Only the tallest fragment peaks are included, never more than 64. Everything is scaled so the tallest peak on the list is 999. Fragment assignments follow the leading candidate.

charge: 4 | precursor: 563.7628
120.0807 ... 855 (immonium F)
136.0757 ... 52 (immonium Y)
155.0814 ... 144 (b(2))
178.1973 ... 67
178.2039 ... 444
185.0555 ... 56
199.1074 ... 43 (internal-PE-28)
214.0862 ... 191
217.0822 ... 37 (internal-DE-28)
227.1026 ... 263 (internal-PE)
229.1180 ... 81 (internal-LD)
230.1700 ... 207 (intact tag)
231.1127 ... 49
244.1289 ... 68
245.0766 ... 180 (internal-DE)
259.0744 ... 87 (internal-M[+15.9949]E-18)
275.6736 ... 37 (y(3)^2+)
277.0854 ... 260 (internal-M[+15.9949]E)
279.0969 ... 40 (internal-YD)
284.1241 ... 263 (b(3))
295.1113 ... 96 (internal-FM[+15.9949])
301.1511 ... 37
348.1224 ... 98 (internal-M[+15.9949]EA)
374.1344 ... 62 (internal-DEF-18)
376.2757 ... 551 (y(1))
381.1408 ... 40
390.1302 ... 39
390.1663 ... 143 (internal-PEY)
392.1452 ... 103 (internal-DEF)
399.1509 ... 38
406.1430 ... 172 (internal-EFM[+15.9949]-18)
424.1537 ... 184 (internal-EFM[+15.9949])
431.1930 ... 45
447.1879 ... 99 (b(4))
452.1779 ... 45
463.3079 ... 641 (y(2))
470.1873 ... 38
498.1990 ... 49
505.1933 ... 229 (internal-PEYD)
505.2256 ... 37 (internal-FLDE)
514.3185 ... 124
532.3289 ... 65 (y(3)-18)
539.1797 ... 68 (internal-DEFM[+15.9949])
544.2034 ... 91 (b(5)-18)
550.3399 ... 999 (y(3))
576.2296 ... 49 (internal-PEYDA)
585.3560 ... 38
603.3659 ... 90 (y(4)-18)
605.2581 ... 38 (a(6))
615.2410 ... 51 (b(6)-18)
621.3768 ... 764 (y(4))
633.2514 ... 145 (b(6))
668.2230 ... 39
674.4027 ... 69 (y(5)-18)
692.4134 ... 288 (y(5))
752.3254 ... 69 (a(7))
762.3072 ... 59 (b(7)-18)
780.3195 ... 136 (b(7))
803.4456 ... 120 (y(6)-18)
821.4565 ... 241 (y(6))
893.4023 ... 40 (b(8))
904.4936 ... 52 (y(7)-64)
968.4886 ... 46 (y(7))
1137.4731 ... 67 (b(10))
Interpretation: GPEYDAFLDEFM[+15.9949]EAASSK[+229.1629] - 99%
Modified residues: oxidation on M12 and a TMT 6/10/11-plex tag on K18
Monoisotopic mass: 2251.0194 Da
Share of listed intensity explained: 86%
Bonds covered: 14 of 17
Protein: NADP-dependent malic enzyme (Me1, P06801)
Organism: Mus musculus
Residues the ladder does not order: G1-P2, D5-A6, D9-E10

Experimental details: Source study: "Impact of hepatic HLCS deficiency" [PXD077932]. Organism(s): Mus musculus. The sample: run type: fraction series; material: liver; genotype: Hlcs floxed; time: 24 h fasted; tmt mix: eGFP-injected control and iCre-injected Hlcs liver knockout; fraction: 20. Digest: trypsin. MS instrument: Orbitrap Fusion Lumos | fragmentation: HCD.